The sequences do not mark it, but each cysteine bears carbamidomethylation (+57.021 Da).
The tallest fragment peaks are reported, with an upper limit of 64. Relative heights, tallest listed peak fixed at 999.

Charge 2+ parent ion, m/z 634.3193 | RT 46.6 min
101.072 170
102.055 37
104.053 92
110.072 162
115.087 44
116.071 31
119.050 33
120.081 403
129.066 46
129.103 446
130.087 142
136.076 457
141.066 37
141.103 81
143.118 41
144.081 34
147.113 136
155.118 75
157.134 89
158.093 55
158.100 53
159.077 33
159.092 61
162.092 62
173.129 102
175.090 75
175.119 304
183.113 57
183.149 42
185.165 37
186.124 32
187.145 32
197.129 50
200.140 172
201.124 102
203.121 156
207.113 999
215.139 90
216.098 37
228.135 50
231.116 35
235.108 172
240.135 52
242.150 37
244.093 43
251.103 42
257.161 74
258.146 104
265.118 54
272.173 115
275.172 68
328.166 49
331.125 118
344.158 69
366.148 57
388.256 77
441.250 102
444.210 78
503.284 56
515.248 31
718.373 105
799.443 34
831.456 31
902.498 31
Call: SFMALSQDIQK [good]
PTMs: none
Molecular formula: C55H90N14O18S
Monoisotopic mass: 1266.6278 Da
Intensity explained: 49%
Bonds covered: 8 of 10
Protein's organism: Homo sapiens
Observed mass: 1266.624 Da
Marked peaks: 101.072 Imm-Q; 104.053 Imm-M; 120.081 Imm-F; 129.103 y1-H2O; 130.087 y1-NH3; 147.113 y1; 207.113 a2; 235.108 b2; 257.161 y2-H2O; 258.146 y2-NH3; 275.172 y2; 331.125 int SQD; 366.148 b3; 388.256 y3; 444.210 int LSQD; 503.284 y4; 718.373 y6; 831.456 y7; 902.498 y8

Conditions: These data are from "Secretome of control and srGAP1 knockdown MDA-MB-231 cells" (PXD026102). Organism(s): Homo sapiens. Experimental condition: strain: MDA-MB-231; material: conditioned medium (secretome); health: breast cancer; time: 48 h conditioning. Digest: trypsin. MS/MS acquired on Q Exactive HF.